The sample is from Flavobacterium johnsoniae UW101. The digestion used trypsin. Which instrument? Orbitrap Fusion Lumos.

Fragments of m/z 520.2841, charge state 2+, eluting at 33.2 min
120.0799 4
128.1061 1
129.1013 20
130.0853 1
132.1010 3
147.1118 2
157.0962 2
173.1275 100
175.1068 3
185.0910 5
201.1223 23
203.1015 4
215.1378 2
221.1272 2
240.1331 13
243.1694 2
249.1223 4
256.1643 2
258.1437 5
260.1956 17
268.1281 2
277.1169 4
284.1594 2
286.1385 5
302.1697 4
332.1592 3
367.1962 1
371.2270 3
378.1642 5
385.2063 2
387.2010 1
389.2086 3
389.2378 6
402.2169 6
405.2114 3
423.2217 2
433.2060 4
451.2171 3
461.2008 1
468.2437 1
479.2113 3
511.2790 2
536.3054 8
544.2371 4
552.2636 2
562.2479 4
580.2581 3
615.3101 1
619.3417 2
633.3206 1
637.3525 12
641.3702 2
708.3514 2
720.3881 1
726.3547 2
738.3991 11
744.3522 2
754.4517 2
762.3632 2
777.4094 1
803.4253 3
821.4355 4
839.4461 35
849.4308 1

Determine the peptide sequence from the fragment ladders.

In neutral form, the 2+ precursor at m/z 520.2841 has a mass of 1038.554 Da.

The y-ion series, read from the C-terminus, with a start of 19.018 (water plus a proton):
y1 132.1010: +113.0832 = L/I
y2 260.1956: +128.0946 = K
y3 389.2378: +129.0422 = E
y4 536.3054: +147.0676 = F
y5 637.3525: +101.0471 = T
y6 738.3991: +101.0466 = T
y7 839.4461: +101.0470 = T
Between the last y ion and the whole peptide (MH+): 200.11 = tentatively L/I + S, or T + V, order unknown

The b ladder begins at 1.007 (a proton) and is read from the N-terminus:
b2 201.1223: +200.1150 = tentatively L/I + S, or T + V, order unknown
b3 302.1697: +101.0474 = T

What the steps support is (200.1150 Da)TTTFEKL; they leave the rest open. L stands for leucine or isoleucine, which have the same mass.

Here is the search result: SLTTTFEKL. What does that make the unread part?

SL weighs 200.116, for the gap of 200.1150.
Calculated mass 1038.560 Da; observed 1038.554 Da.

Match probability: 0.99
Annotation: 132.1010 y1, 260.1956 y2, 389.2378 y3, 536.3054 y4, 637.3525 y5, 738.3991 y6, 839.4461 y7, 201.1223 b2, 302.1697 b3, 243.1694 y2-NH3, 371.2270 y3-H2O, 619.3417 y5-H2O, 720.3881 y6-H2O, 821.4355 y7-H2O, 284.1594 b3-H2O, 385.2063 b4-H2O, 633.3206 b6-H2O, 762.3632 b7-H2O, 173.1275 a2, 511.2790 precursor-H2O(2+), 175.1068 TT-CO internal, 185.0910 TT-H2O internal, 203.1015 TT internal, 215.1378 LT internal, 221.1272 TF-CO internal, 240.1331 EK-H2O internal, 249.1223 TF internal, 258.1437 EK internal, 277.1169 FE internal, 378.1642 TFE internal, 387.2010 FEK-H2O internal, 405.2114 FEK internal, 451.2171 TTTF internal, 479.2113 TTFE internal, 120.0799 immonium F